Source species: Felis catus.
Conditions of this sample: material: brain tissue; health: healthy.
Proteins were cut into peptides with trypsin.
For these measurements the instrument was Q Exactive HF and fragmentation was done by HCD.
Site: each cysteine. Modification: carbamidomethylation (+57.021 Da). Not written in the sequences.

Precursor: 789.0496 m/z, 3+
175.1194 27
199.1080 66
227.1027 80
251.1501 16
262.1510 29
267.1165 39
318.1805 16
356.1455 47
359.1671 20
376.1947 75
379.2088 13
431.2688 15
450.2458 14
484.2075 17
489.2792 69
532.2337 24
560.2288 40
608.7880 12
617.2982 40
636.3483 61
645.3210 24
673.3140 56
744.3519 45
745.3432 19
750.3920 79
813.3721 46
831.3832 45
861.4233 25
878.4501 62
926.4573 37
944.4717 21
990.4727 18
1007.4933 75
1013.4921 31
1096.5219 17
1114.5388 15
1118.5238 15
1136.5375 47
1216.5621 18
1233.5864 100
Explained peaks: y(1) +R = 175.12; y(2) +S = 262.15; y(3) +N = 376.19; y(4) +I = 489.28; y(5) +F = 636.35; y(6) +N = 750.39; y(7) +Q = 878.45; y(8) +E = 1007.49; y(9) +E = 1136.54; y(10) +P = 1233.59; y(10)^2 = 617.30; b(5) = 560.23; b(6) +L = 673.31; b(7) +A = 744.35; b(8) +S = 831.38; b(9) +I = 944.47; y(3)-NH3 = 359.17; y(7)-NH3 = 861.42; y(8)-NH3 = 990.47; y(9)-H2O = 1118.52; y(10)-NH3 = 1216.56; y(10)-NH3^2 = 608.79; b(8)-H2O = 813.37; b(9)-H2O = 926.46; b(10)-H2O = 1013.49; b(11)-H2O = 1114.54; a(2) = 267.12; a(5) = 532.23; a(6) = 645.32; internal-TP = 199.11; internal-PE = 227.10; internal-HL = 251.15; internal-PEE = 356.15; internal-GAHL = 379.21; internal-PEEQ = 484.21
Candidate sequences:
1. MYGAHLASISTPEEQNFINSR [high, 99%]
PTMs: none
Molecular formula: C102H157N29O34S
Explained intensity: 95%
Cleavages seen: 15 of 20
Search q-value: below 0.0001
Protein match: Brevican core protein (BCAN, A0ABI7WQN2)
Observed mass: 2364.127 Da